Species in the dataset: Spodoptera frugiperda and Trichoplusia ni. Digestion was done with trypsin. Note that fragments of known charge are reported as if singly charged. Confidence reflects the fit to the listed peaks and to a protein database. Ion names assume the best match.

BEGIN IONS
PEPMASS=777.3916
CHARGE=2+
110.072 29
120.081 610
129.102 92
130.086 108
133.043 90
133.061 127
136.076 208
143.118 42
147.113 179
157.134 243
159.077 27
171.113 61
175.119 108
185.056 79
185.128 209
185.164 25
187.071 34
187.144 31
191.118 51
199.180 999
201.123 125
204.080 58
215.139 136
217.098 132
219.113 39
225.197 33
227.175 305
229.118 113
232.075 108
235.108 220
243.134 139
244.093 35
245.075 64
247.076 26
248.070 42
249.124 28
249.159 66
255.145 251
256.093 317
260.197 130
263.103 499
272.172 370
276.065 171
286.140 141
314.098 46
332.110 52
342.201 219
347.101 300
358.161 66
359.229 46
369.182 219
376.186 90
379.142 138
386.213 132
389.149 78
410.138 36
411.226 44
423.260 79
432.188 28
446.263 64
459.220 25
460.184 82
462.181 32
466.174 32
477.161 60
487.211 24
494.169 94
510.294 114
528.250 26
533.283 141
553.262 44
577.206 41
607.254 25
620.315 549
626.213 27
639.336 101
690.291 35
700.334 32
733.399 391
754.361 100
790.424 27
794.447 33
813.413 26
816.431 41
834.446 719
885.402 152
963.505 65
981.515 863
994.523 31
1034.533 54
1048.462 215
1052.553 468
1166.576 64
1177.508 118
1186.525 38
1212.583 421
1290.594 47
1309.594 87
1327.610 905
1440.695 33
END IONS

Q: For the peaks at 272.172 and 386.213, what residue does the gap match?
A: The gap comes to 114.041. The residue that fits is asparagine (N), residue mass 114.043.

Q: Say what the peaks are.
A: a2 (199.18) | y11 (1327.61) | y8 (981.52) | y7 (834.45) | F immonium (120.08) | y5 (620.32) | y9 (1052.55) | y10 (1212.58) | y6 (733.40) | y2 (272.17) | b2 (227.18) | int. DC(cam)A (347.10) | y2-NH3 (255.15) | int. SF (235.11) | b3 (342.20) | int. DC(cam) (276.07) | y4 (533.28) | int. C(cam)AF (379.14) | int. TL (215.14) | int. SF-H2O (217.10) | y3 (386.21) | int. LS (201.12) | int. ID (229.12) | y1 (175.12) | int. C(cam)A (232.08) | int. DC(cam)AF (494.17) | C(cam) immonium (133.04) | y11-H2O (1309.59) | int. IDC(cam)A (460.18) | int. IDC(cam) (389.15) | y8-H2O (963.51) | int. C(cam)A-CO (204.08) | y9-H2O (1034.53) | int. AF-CO (191.12) | int. DC(cam)-CO (248.07) | y7-H2O (816.43) | int. AF (219.11) | y12 (1440.70) | int. TL-CO (187.14) | int. FT (249.12)

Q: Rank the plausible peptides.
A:
1. IIDC(cam)AFTLSFNPR [99%]

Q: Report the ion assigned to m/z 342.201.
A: m/z 342.201 is assigned as b3, that is, the first 3 residues (IID), charge 1+.

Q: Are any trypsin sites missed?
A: Zero missed sites.

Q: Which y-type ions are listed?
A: y1, y2, y3, y4, y5, y6, y7, y8, y9, y10, y11 and y12.

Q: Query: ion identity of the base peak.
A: You are looking at a2 at m/z 199.180, which corresponds to the first 2 residues (II), charge 1+, minus CO.